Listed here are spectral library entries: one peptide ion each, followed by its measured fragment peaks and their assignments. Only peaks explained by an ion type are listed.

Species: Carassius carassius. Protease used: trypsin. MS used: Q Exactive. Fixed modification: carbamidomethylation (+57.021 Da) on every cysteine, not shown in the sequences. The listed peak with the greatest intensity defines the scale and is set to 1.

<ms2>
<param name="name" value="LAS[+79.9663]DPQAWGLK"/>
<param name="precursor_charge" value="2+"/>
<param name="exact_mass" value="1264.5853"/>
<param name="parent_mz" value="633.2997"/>
<x>157.133 185.129 226.118 369.177 400.227 503.294 527.765 574.331 799.447 1081.473</x>
<h>0.112 0.105 0.058 0.140 0.139 0.107 0.156 0.149 1.000 0.178</h>
<ann>"a2" "b2" "int PQ" "b4-H3PO4" "y7 2+" "y4" "y10-H3PO4 2+" "y5" "y7" "y9"</ann>
</ms2>
P(correct): 99%

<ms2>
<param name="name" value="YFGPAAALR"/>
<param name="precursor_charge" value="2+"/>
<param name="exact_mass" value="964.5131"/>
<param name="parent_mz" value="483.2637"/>
<x>175.119 226.118 283.144 299.686 311.140 430.276 501.313 598.367 655.387 802.457</x>
<h>0.049 0.021 0.315 0.147 0.038 0.043 0.125 0.109 1.000 0.147</h>
<ann>"y1" "int GPA" "a2" "y6 2+" "b2" "y4" "y5" "y6" "y7" "y8"</ann>
</ms2>
P(correct): 99%